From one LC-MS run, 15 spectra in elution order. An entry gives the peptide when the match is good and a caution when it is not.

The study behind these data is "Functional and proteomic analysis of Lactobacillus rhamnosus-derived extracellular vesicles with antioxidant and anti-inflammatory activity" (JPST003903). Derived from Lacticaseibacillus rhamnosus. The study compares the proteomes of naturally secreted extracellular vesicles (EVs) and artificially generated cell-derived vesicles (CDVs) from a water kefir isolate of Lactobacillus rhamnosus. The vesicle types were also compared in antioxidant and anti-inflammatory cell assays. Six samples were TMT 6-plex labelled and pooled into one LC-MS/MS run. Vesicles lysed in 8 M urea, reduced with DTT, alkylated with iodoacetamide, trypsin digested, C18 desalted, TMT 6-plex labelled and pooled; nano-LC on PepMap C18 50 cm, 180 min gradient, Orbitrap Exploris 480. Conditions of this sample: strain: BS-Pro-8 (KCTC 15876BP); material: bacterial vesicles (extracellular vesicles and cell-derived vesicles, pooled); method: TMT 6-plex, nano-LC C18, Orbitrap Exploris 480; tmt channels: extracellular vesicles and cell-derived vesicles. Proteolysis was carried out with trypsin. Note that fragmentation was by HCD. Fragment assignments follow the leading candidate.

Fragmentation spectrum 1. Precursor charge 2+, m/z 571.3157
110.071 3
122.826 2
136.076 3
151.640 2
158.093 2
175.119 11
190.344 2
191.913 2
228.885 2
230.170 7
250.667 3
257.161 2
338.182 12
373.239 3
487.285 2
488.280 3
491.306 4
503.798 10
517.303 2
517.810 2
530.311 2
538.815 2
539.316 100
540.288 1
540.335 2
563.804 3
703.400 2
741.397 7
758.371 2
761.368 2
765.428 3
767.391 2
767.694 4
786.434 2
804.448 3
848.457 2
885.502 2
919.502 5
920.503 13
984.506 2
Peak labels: 175.119 = y_1; 765.428 = y_6; 767.391 = b_4; 158.093 = y_1-17; 257.161 = y_2-17; 540.335 = b_3-64; 703.400 = b_4-64; 804.448 = b_5-64; 539.316 = parent-64^2; 136.076 = immonium Y; 230.170 = whole tag
Candidate: [TMT6plex]-M[Oxidation]NIYTVR
Confidence in the match: 90%
Share of listed intensity explained: 57%; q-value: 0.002

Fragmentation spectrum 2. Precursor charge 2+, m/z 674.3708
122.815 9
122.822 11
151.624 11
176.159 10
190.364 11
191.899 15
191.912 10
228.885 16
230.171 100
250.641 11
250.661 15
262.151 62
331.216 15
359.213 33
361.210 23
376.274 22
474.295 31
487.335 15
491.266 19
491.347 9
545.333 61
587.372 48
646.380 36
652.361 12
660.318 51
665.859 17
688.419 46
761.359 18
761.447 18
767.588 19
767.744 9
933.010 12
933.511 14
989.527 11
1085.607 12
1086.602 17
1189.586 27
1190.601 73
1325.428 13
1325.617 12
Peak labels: 376.274 = y_1; 587.372 = y_3; 688.419 = y_4; 989.527 = y_6; 359.213 = b_1; 660.318 = b_3; 331.216 = a_1; 665.859 = parent-17^2; 230.171 = whole tag
Candidate: [TMT6plex]-EWDTPNK[TMT6plex]
Confidence in the match: 95%
Share of listed intensity explained: 35%; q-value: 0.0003; Source protein: D-alanyl carrier protein (dltC, P55153)

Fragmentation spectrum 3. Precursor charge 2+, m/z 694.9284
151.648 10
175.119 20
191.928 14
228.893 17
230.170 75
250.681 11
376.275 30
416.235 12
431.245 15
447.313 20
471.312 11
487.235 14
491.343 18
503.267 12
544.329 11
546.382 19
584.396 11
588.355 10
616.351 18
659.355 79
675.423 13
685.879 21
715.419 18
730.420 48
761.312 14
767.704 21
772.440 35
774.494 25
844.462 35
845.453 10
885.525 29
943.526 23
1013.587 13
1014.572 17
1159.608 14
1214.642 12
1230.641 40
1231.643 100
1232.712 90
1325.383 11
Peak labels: 376.275 = y_1; 471.312 = b_2; 584.396 = b_3; 1013.587 = b_8; 544.329 = y_3-18; 230.170 = whole tag
Candidate: [TMT6plex]-QLLAATADK[TMT6plex]
Confidence in the match: 90%
Share of listed intensity explained: 15%; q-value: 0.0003; Source protein: tRNA modification GTPase MnmE (mnmE, A0A7Y7QF46)
Probably mixed in: [TMT6plex]-GESIVEVAK[TMT6plex], 2+, precursor 695.42. Ions: 416.235 = b_2; 447.313 = y_2; 503.267 = b_3; 546.382 = y_3; 616.351 = b_4; 675.423 = y_4; 715.419 = b_5; 774.494 = y_5; 844.462 = b_6; 943.526 = b_7; 1014.572 = b_8

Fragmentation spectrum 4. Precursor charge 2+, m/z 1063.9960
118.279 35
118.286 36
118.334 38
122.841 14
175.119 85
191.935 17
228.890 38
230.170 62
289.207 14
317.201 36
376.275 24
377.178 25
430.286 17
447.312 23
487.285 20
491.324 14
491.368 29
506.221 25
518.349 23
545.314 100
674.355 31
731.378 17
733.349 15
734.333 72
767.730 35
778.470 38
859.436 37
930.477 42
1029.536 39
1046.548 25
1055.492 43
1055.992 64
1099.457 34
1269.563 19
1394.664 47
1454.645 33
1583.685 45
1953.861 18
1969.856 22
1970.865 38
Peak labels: 175.119 = y_1; 377.178 = y_3; 733.349 = y_6; 506.221 = y_8^2; 317.201 = b_1; 430.286 = b_2; 545.314 = b_3; 674.355 = b_4; 731.378 = b_5; 859.436 = b_6; 930.477 = b_7; 1029.536 = b_8; 1394.664 = b_11; 289.207 = a_1; 1055.492 = parent-17^2; 230.170 = whole tag; 1055.992 = parent-17^2 isotope
Candidate: [TMT6plex]-SLDEGQAVSYDVEQSDR
Confidence in the match: 90%
Share of listed intensity explained: 50%; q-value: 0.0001; Source protein: Cold-shock protein (BWR10_02770, A0A0D6UDG8)

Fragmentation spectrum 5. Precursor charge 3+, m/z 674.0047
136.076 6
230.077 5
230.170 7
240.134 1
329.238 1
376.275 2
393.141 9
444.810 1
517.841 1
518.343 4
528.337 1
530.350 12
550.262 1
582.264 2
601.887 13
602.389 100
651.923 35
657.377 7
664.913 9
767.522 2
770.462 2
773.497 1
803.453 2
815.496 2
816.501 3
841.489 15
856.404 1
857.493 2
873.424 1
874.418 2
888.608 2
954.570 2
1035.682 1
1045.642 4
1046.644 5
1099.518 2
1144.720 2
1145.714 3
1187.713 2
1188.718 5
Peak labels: 582.264 = y_9^2; 528.337 = b_4; 657.377 = b_5; 770.462 = b_6; 857.493 = b_7; 873.424 = y_7-64; 1099.518 = y_9-64; 550.262 = y_9-64^2; 230.170 = whole tag
Candidate: [TMT6plex]-AIGGEISPETFEHTM[Oxidation]R
Confidence in the match: 90%
Share of listed intensity explained: 10%; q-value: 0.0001; Source protein: Rhodanese-like domain-containing protein (BWR10_08045, A0A2A5L730)

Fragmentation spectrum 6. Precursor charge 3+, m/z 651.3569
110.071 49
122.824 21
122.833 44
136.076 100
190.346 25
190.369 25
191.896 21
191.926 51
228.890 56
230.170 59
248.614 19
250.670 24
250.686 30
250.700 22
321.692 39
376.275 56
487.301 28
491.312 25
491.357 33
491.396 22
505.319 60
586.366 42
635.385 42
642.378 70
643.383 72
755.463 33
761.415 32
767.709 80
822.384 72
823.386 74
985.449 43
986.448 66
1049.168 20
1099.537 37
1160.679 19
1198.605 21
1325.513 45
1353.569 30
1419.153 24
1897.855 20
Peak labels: 376.275 = y_1; 505.319 = y_2; 642.378 = y_3; 321.692 = y_3^2; 755.463 = y_4; 822.384 = b_5; 985.449 = b_6; 110.071 = immonium H; 136.076 = immonium Y; 230.170 = whole tag; 823.386 = b_5 isotope
Candidate: [TMT6plex]-YEGQDYLVLHEK[TMT6plex]
Confidence in the match: 99%
Share of listed intensity explained: 40%; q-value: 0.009; Source protein: Co-chaperonin GroES (groES, A0A0D6U5D8)

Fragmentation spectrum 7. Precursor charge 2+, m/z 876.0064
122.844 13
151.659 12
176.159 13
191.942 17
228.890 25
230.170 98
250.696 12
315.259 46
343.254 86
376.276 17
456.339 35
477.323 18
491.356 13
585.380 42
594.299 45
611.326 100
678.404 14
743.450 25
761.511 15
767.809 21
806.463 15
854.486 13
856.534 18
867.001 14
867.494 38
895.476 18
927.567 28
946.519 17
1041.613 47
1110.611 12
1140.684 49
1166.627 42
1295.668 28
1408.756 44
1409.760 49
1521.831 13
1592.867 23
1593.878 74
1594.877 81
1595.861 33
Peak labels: 611.326 = y_6; 895.476 = y_9; 1166.627 = y_12; 1295.668 = y_13; 1408.756 = y_14; 343.254 = b_1; 456.339 = b_2; 585.380 = b_3; 743.450 = b_5; 856.534 = b_6; 927.567 = b_7; 1041.613 = b_8; 1140.684 = b_9; 594.299 = y_6-17; 315.259 = a_1; 867.001 = parent-18^2; 867.494 = parent-17^2; 230.170 = whole tag; 1409.760 = y_14 isotope
Candidate: [TMT6plex]-ILEGTIANVPPQGGR
Confidence in the match: 99%
Share of listed intensity explained: 64%; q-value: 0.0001; Source protein: ATP-dependent Clp protease ATP-binding subunit ClpX (clpX, A0AAX0K357)

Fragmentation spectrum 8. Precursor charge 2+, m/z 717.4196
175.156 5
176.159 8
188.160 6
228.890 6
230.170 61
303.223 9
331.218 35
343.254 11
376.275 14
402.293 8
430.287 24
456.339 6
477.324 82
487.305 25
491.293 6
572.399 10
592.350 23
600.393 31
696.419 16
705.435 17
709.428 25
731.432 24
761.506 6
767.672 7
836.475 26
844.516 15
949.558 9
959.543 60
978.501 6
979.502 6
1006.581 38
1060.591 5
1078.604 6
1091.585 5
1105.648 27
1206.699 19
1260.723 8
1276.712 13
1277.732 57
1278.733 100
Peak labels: 978.501 = y_10; 1091.585 = y_11; 343.254 = b_1; 456.339 = b_2; 230.170 = whole tag; 979.502 = y_10 isotope
Candidate: [TMT6plex]-LIYGLAGTPSGR
Confidence in the match: 60%

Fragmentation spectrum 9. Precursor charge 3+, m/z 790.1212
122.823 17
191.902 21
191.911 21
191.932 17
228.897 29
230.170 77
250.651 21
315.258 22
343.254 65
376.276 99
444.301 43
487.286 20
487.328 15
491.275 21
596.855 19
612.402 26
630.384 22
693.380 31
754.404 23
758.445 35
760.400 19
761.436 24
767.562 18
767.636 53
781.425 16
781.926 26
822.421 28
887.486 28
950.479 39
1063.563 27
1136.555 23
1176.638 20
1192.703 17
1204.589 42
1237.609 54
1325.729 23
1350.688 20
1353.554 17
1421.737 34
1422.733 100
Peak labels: 376.276 = y_1; 612.402 = y_3; 1192.703 = y_9; 596.855 = y_9^2; 950.479 = b_7; 1063.563 = b_8; 1176.638 = b_9; 230.170 = whole tag
Candidate: [TMT6plex]-EQGFTTGLLPNQAGIHVK[TMT6plex]
Confidence in the match: 90%
Share of listed intensity explained: 25%; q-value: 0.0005; Source protein: Carbamoyl phosphate synthase large chain (carB, A0A5P5ZBW6)

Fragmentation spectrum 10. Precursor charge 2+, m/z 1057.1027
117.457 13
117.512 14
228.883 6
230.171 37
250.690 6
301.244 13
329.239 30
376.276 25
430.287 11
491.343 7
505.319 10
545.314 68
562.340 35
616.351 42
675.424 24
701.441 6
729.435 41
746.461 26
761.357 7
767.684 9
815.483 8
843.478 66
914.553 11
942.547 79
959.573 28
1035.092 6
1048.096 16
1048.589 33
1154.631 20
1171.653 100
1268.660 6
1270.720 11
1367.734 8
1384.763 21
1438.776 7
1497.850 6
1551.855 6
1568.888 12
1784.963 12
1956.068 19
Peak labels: 376.276 = y_1; 505.319 = y_2; 562.340 = y_3; 675.424 = y_4; 746.461 = y_5; 959.573 = y_7; 1171.653 = y_9; 1270.720 = y_10; 1384.763 = y_11; 1497.850 = y_12; 1568.888 = y_13; 1784.963 = y_15; 329.239 = b_1; 430.287 = b_2; 545.314 = b_3; 616.351 = b_4; 729.435 = b_5; 843.478 = b_6; 942.547 = b_7; 1154.631 = b_9; 1268.660 = b_10; 1367.734 = b_11; 1438.776 = b_12; 1551.855 = b_13; 301.244 = a_1; 701.441 = a_5; 815.483 = a_6; 914.553 = a_7; 1048.096 = parent-18^2; 1048.589 = parent-17^2; 230.171 = whole tag
Candidate: [TMT6plex]-VTDAINVPDNVALGEK[TMT6plex]
Confidence in the match: 99%
Share of listed intensity explained: 90%; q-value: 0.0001

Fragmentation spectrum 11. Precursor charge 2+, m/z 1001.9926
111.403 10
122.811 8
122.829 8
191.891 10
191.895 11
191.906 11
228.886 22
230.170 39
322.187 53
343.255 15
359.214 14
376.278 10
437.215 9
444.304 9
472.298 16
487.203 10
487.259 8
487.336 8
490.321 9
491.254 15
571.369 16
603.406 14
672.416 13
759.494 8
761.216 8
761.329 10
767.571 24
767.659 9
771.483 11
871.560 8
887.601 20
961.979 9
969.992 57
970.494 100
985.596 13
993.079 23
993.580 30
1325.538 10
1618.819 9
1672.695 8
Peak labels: 322.187 = y_2; 437.215 = y_3; 343.255 = b_1; 444.304 = b_2; 487.336 = a_3; 969.992 = parent-64^2; 230.170 = whole tag; 970.494 = parent-64^2 isotope
Candidate: [TMT6plex]-LTAQM[Oxidation]ENLFGTDDFR
Confidence in the match: 90%
Share of listed intensity explained: 42%; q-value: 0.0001; Source protein: Tyrosine--tRNA ligase (tyrS, A0AAP8J0Z0)

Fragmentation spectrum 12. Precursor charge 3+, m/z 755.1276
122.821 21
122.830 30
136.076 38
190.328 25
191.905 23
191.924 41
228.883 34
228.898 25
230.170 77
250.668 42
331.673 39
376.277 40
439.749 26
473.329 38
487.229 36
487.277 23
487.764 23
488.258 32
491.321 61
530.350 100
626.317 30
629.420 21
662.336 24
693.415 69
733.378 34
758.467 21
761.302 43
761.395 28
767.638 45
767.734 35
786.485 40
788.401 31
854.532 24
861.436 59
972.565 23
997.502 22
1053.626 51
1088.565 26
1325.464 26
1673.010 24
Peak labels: 376.277 = y_1; 693.415 = y_4; 758.467 = b_6; 972.565 = b_8; 136.076 = immonium Y; 230.170 = whole tag
Candidate: [TMT6plex]-TALSGVVDQLK[TMT6plex]PGYK[TMT6plex]
Confidence in the match: 90%
Share of listed intensity explained: 19%; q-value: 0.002

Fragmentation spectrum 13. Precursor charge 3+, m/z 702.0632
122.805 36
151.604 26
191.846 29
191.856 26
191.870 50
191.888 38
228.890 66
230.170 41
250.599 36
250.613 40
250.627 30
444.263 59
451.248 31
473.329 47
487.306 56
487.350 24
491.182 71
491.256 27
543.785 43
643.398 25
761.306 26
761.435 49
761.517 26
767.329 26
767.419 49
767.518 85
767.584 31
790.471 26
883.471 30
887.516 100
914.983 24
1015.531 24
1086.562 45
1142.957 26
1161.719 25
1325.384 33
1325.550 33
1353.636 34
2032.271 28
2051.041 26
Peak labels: 473.329 = y_2; 1015.531 = b_8; 1086.562 = b_9; 643.398 = y_4-18; 790.471 = y_5-18; 887.516 = y_6-18; 444.263 = y_6-18^2; 883.471 = b_7-18; 230.170 = whole tag
Candidate: [TMT6plex]-GDAIDLSNALPFTSPK[TMT6plex]
Confidence in the match: 60%

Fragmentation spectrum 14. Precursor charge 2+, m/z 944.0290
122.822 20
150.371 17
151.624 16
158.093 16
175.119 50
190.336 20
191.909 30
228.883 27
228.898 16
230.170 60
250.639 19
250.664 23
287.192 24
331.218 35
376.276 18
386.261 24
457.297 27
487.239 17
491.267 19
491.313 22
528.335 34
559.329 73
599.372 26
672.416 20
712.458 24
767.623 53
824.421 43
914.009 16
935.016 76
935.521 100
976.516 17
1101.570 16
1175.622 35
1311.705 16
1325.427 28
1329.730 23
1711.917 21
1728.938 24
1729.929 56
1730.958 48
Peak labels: 175.119 = y_1; 1175.622 = y_12; 287.192 = b_1; 386.261 = b_2; 457.297 = b_3; 528.335 = b_4; 599.372 = b_5; 712.458 = b_6; 158.093 = y_1-17; 935.521 = parent-17^2; 230.170 = whole tag
Candidate: [TMT6plex]-GVAAALSLGAVGVQMGTR
Confidence in the match: 90%
Share of listed intensity explained: 34%; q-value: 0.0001; Source protein: Probable nitronate monooxygenase (BWR10_10110, A0A171J788)

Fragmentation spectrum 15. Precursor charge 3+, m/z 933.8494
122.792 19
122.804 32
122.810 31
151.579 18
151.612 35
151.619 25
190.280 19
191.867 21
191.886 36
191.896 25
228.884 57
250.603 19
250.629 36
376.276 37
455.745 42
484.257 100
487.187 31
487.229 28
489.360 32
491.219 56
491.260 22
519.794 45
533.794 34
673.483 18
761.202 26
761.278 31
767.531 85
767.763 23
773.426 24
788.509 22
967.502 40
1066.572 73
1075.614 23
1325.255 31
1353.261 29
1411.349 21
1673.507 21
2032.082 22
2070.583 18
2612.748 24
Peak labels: 376.276 = y_1; 489.360 = y_2; 673.483 = y_4; 788.509 = y_5; 1075.614 = y_8; 773.426 = b_5; 455.745 = b_6^2; 967.502 = b_7; 484.257 = b_7^2; 1066.572 = b_8; 533.794 = b_8^2
Candidate: [TMT6plex]-ETAIEHGVPLM[Oxidation]TSLDTADAILK[TMT6plex]
Confidence in the match: 90%
Share of listed intensity explained: 33%; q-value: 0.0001; Source protein: Carbamoyl phosphate synthase large chain (carB, A0A5P5ZBW6)